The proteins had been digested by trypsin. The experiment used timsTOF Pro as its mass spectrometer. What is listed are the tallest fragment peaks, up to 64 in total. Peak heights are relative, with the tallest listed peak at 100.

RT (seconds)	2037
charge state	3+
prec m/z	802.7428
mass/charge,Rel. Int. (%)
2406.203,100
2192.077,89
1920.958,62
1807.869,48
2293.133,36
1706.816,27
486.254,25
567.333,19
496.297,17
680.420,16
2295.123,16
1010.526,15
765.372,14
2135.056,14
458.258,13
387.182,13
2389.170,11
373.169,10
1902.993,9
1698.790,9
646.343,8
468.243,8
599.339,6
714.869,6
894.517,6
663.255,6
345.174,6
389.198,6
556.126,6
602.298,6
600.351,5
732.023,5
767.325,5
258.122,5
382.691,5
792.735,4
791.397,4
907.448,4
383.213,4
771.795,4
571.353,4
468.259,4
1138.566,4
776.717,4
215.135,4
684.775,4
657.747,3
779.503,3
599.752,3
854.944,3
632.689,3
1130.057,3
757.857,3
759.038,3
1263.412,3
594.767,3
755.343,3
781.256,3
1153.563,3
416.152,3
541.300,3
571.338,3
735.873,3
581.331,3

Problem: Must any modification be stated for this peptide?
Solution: Modifications to report: none.

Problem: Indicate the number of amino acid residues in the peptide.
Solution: A total of 22 residues.

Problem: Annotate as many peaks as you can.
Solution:
* 383.213 = y3
* 496.297 = y4
* 567.333 = y5
* 680.420 = y6
* 779.503 = y7
* 894.517 = y8
* 646.343 = y12^2
* 714.869 = y13^2
* 1706.816 = y15
* 1807.869 = y16
* 1920.958 = y17
* 1010.526 = y18^2
* 2135.056 = y19
* 2192.077 = y20
* 2293.133 = y21
* 387.182 = b4
* 486.254 = b5
* 599.339 = b6
* 1138.566 = y21-17^2
* 468.243 = b5-18
* 581.331 = b6-18
* 458.258 = a5
* 2406.203 = precursor
* 373.169 = TGDV internal

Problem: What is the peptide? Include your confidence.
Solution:
* LTGDVITYDHPDNADVIAIAHR - 0.99

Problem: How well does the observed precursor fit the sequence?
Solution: Calculated m/z 802.7398 implies an error of +3.8 ppm.

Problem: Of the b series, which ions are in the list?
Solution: b4, b5 and b6.